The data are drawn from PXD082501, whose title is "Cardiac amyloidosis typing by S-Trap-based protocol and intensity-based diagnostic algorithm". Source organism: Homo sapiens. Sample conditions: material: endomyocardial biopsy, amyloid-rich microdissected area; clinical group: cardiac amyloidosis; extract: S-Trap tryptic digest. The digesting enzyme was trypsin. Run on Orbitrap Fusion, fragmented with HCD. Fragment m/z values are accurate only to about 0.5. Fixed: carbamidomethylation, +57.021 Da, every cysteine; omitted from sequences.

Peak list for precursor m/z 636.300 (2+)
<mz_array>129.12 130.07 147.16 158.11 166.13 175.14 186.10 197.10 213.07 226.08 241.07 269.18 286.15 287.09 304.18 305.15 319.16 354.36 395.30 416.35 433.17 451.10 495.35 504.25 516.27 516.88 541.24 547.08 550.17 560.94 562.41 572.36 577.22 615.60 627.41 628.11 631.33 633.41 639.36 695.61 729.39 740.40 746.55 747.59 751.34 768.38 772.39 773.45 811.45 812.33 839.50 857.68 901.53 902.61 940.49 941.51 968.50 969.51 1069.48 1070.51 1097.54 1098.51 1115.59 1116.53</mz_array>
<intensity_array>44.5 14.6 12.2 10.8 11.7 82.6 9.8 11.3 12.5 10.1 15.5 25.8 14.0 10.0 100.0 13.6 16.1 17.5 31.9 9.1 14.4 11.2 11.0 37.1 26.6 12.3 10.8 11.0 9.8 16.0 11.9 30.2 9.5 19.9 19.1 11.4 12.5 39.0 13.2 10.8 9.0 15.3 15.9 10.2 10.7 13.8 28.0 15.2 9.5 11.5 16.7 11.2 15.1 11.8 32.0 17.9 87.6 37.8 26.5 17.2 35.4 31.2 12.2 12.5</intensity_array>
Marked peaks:
ion	m/z
y1	175.14
y2	304.18
y3	433.17
y4	504.25
y5	633.41
y6(2+)	395.30
y8(2+)	516.27
b2	241.07
b3	354.36
b5	639.36
b6	768.38
b7	839.50
b8	968.50
b9	1097.54
y1-NH3	158.11
y6-NH3	772.39
b6-NH3	751.34
a2	213.07
a6	740.40
a7	811.45
parent-H2O(2+)	627.41
y6-NH3 iso1	773.45
b8 iso1	969.51
b9 iso1	1098.51
Proposed sequence: [Gln->pyro-Glu]-QELEREAEER, 0.99
Modified residues: cyclisation to pyroglutamate on the N-terminus
Calculated monoisotopic mass: 1270.5790 Da
Matched intensity: 55%
Measured neutral mass: 1270.585 Da
Order not shown by the fragments: Q1-E2